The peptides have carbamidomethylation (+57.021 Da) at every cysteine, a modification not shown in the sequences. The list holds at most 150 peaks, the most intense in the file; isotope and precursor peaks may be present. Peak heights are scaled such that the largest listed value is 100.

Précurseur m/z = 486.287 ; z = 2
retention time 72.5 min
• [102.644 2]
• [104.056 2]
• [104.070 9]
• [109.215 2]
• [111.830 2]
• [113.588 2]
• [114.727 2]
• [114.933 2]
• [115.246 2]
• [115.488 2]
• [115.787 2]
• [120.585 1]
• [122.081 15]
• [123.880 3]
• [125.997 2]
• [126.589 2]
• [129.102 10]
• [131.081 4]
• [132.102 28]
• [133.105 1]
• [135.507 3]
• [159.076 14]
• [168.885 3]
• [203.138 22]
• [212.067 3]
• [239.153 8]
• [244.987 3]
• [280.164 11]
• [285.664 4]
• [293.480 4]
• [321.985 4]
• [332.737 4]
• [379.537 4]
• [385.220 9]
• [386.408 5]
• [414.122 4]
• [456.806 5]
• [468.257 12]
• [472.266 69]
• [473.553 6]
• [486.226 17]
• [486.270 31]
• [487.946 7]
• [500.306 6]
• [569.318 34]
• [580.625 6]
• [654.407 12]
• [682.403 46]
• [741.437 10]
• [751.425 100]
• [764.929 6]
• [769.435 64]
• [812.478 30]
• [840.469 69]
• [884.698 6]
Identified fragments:
ion	m/z
b7-H2O	751.425
b4	472.266
b8	840.469
b7	769.435
b6	682.403
b5	569.318
a8	812.478
y1	132.102
y2	203.138
int SA	159.076
a6	654.407
a7	741.437
b7 2+	385.220
y5	500.306
int SA-CO	131.081
y1 13C	133.105
Call: RPAFPLSAL
Posterior probability: 0.99
Modified residues: none
Theoretical neutral mass: 970.5600 Da
Cleavages seen: 5 of 8
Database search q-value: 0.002
Source protein: Ubiquitin-associated and SH3 domain-containing protein A (UBASH3A, P57075)
Precursor neutral mass: 970.559 Da
Order taken from the database: R1-F4

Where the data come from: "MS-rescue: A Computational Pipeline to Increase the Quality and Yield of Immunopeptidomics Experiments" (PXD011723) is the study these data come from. Sample organism: Homo sapiens. The peptides under study were measured in the absence of a protease digestion step. Spectra from Orbitrap Fusion Lumos.